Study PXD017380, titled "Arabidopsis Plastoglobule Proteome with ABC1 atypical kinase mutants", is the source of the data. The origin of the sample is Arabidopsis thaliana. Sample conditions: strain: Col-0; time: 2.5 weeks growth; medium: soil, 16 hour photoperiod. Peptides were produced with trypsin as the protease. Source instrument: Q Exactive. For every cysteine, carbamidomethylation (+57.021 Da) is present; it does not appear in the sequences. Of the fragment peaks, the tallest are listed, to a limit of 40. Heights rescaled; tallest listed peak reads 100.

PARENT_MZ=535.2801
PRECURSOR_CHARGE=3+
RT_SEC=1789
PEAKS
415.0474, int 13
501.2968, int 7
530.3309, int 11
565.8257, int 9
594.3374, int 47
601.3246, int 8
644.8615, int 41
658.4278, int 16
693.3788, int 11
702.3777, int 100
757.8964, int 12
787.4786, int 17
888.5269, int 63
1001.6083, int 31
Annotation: 501.2968 is y8(2+), 530.3309 is y4, 565.8257 is y9(2+), 594.3374 is y10(2+), 644.8615 is y11(2+), 658.4278 is y5, 693.3788 is y12-18(2+), 702.3777 is y12(2+), 757.8964 is y13-18(2+), 787.4786 is y6, 888.5269 is y7, 1001.6083 is y8
Peptide: AEDTGELTEKEIIR (99%)
PTMs: none | Chemical formula: C67H114N18O27 | Theoretical neutral mass: 1602.8101 Da | Share of listed intensity explained: 94% | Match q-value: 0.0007 | Neutral mass: 1602.818 Da